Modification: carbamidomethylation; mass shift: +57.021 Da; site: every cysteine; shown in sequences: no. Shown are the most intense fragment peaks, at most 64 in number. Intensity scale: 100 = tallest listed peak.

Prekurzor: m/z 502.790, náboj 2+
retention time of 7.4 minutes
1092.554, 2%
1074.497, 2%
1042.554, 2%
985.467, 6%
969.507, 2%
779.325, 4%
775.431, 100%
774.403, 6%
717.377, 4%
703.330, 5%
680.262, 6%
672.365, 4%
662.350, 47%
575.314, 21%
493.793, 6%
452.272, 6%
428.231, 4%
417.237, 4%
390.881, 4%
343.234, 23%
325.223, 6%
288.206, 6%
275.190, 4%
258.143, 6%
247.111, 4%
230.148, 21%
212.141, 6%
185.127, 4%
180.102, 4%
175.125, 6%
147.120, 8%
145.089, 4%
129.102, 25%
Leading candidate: TKLSSAELR
Match confidence: confident
Matched intensity: 70%
Neutral mass: 1003.565 Da
Peak identities: 775.431 (y7), 662.350 (y6), 343.234 (b3), 230.148 (b2), 575.314 (y5), 212.141 (b2-H2O), 288.206 (y2), 325.223 (b3-H2O), 452.272 (y8++), 493.793 (parent-H2O++), 417.237 (y3), 717.377 (b7)

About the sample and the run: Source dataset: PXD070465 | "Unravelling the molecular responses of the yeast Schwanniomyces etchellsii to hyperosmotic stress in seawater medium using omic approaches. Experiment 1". The digest was prepared with trypsin. Measurements were performed with TripleTOF 6600+ as the instrument.